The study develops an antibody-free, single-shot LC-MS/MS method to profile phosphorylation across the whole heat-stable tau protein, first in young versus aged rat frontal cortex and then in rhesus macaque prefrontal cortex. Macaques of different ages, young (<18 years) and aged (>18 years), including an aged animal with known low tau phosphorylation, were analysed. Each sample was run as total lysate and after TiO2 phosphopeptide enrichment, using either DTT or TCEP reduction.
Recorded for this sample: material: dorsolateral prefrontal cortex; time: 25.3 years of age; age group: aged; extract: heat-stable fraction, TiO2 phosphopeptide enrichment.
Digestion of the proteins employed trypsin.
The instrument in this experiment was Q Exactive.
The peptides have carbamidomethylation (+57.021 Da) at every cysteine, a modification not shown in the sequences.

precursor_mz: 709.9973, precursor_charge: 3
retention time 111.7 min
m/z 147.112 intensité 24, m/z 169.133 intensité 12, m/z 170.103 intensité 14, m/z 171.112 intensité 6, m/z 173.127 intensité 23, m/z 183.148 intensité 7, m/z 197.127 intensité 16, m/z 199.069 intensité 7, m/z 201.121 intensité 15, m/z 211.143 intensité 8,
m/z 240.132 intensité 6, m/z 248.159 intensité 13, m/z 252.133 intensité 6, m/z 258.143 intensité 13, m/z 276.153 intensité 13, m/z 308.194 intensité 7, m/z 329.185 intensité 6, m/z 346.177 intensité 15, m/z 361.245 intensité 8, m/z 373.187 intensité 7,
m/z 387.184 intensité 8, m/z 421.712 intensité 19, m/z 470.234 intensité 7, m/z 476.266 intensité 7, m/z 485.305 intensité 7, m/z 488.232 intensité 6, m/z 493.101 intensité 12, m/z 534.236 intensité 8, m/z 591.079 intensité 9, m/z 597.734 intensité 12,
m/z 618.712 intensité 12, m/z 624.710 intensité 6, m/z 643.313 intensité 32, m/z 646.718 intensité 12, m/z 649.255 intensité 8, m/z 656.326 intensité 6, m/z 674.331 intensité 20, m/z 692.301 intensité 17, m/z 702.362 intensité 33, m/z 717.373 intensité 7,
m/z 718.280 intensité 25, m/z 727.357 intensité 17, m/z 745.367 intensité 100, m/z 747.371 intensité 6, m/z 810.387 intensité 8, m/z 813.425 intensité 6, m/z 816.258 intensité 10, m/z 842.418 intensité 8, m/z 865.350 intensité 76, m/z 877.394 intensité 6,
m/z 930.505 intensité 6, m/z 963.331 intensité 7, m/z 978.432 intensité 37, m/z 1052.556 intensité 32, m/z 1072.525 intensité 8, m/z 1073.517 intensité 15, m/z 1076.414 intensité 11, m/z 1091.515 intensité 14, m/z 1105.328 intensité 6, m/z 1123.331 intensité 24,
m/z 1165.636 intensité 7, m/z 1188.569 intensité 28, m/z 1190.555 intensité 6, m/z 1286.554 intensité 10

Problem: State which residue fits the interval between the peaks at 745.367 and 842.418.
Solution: The gap is 97.051, which matches proline (P), residue mass 97.053.

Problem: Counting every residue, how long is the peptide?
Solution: A total of 18 residues.

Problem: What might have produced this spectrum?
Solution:
1. KETVSEAPPLLFS(ph)DEEEK - 99%

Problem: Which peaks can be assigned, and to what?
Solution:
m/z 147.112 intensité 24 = y1, m/z 169.133 intensité 12 = none, m/z 170.103 intensité 14 = none, m/z 171.112 intensité 6 = none, m/z 173.127 intensité 23 = int TV-CO, m/z 183.148 intensité 7 = int PL-CO, m/z 197.127 intensité 16 = none, m/z 199.069 intensité 7 = none, m/z 201.121 intensité 15 = int TV, m/z 211.143 intensité 8 = int PL,
m/z 240.132 intensité 6 = b2-H2O, m/z 248.159 intensité 13 = none, m/z 252.133 intensité 6 = none, m/z 258.143 intensité 13 = b2, m/z 276.153 intensité 13 = y2, m/z 308.194 intensité 7 = int PPL, m/z 329.185 intensité 6 = none, m/z 346.177 intensité 15 = none, m/z 361.245 intensité 8 = none, m/z 373.187 intensité 7 = b7 2+,
m/z 387.184 intensité 8 = y3-H2O, m/z 421.712 intensité 19 = b8 2+, m/z 470.234 intensité 7 = none, m/z 476.266 intensité 7 = none, m/z 485.305 intensité 7 = none, m/z 488.232 intensité 6 = none, m/z 493.101 intensité 12 = none, m/z 534.236 intensité 8 = y4, m/z 591.079 intensité 9 = none, m/z 597.734 intensité 12 = none,
m/z 618.712 intensité 12 = none, m/z 624.710 intensité 6 = none, m/z 643.313 intensité 32 = y11-H3PO4 2+, m/z 646.718 intensité 12 = none, m/z 649.255 intensité 8 = none, m/z 656.326 intensité 6 = b6-H2O, m/z 674.331 intensité 20 = b6, m/z 692.301 intensité 17 = y11 2+, m/z 702.362 intensité 33 = none, m/z 717.373 intensité 7 = a7,
m/z 718.280 intensité 25 = y6-H3PO4, m/z 727.357 intensité 17 = b7-H2O, m/z 745.367 intensité 100 = b7, m/z 747.371 intensité 6 = none, m/z 810.387 intensité 8 = none, m/z 813.425 intensité 6 = none, m/z 816.258 intensité 10 = y6, m/z 842.418 intensité 8 = b8, m/z 865.350 intensité 76 = y7-H3PO4, m/z 877.394 intensité 6 = none,
m/z 930.505 intensité 6 = none, m/z 963.331 intensité 7 = y7, m/z 978.432 intensité 37 = y8-H3PO4, m/z 1052.556 intensité 32 = b10, m/z 1072.525 intensité 8 = none, m/z 1073.517 intensité 15 = none, m/z 1076.414 intensité 11 = y8, m/z 1091.515 intensité 14 = y9-H3PO4, m/z 1105.328 intensité 6 = none, m/z 1123.331 intensité 24 = none,
m/z 1165.636 intensité 7 = b11, m/z 1188.569 intensité 28 = y10-H3PO4, m/z 1190.555 intensité 6 = none, m/z 1286.554 intensité 10 = y10

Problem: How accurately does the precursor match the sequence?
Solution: The expected m/z is 709.9960, making the error +1.9 ppm.

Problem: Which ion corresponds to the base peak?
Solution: Identity of m/z 745.367: b7 - the first 7 residues (KETVSEA), charge 1+.

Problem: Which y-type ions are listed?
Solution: y1, y2, y4, y6, y7, y8, y10 and y11.